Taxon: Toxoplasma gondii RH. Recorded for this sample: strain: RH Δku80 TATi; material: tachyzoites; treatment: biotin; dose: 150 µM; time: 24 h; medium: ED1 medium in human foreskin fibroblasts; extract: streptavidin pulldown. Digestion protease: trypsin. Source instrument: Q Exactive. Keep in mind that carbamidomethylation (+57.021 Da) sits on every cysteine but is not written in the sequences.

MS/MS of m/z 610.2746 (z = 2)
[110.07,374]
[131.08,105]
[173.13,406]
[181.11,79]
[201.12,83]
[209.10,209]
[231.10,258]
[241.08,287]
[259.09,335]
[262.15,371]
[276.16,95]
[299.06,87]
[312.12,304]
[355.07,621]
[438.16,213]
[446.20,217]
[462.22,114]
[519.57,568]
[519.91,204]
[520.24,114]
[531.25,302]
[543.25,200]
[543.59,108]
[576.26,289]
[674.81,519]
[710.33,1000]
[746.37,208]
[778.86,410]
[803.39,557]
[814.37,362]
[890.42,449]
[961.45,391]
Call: EEASGAVNGEEK (very high)
Molecular formula: C48H78N14O23
Error: -1.5 ppm
Bond coverage: 7 of 11
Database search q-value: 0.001
Source protein: protein-serine/threonine phosphatase (BN1205_023300, B9Q4R2)
Residues: 249-260
Organism: Toxoplasma gondii
Measured neutral mass: 1218.535 Da
Marked peaks: 231.10 a2+ | 241.08 b2-H2O+ | 259.09 b2+ | 276.16 y2+ | 312.12 b3-H2O+ | 462.22 y4+ | 576.26 y5+ | 746.37 y7+ | 803.39 y8+ | 890.42 y9+ | 961.45 y10+